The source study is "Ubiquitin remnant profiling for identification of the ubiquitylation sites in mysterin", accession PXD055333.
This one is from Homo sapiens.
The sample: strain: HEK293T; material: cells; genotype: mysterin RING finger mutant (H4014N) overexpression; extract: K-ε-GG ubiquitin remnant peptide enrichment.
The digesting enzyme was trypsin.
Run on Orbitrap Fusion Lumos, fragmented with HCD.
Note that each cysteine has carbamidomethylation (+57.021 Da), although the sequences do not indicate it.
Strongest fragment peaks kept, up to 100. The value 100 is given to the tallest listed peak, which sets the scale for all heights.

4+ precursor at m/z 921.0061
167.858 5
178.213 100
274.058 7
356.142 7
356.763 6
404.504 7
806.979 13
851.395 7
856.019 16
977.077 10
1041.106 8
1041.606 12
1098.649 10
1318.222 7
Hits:
#1 FDDIAGQDLAK[GG]QALQEIVILPSLRPELFTGLR	weak, 60%
#2 something else	weak, 40%
Assigned peaks:
ion	m/z
y(15)^2	856.02
y(17)^2	977.08
y(18)^2	1041.11
y(18)^2 iso1	1041.61